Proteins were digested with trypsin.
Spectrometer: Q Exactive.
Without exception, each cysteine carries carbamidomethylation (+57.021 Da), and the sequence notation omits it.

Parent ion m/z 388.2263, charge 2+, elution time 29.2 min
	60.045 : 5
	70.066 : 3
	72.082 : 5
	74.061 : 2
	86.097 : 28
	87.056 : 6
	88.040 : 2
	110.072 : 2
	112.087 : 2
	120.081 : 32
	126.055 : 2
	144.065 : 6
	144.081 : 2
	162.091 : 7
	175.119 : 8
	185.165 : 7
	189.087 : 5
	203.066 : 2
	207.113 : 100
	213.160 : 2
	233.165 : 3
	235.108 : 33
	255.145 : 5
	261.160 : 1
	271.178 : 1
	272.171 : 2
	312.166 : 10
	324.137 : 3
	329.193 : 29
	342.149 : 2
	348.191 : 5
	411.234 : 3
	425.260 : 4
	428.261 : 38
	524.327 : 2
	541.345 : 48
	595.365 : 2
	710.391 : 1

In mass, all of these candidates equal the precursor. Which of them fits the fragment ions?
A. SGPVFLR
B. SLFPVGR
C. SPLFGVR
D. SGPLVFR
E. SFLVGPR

E, which is SFLVGPR. b and y ions matched to peaks: 1 for A, 3 for B, 1 for C, 1 for D and 8 for E.

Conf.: confident, 99%
Annotated peaks:
- 60.045: a1
- 70.066: immonium P
- 72.082: immonium V
- 86.097: immonium L/I
- 112.087: immonium R-NH3
- 120.081: immonium F
- 175.119: y1
- 185.165: int LV-CO
- 207.113: a2
- 213.160: int LV
- 233.165: int FL-CO
- 235.108: b2
- 255.145: y2-NH3
- 261.160: int FL
- 271.178: y5^2+
- 272.171: y2
- 312.166: y3-NH3
- 329.193: y3
- 348.191: b3
- 411.234: y4-NH3
- 428.261: y4
- 541.345: y5
Probably mixed in: DTFSDAVHLR (3+), giving y3 425.260, y4 524.327, y5 595.365, y6 710.391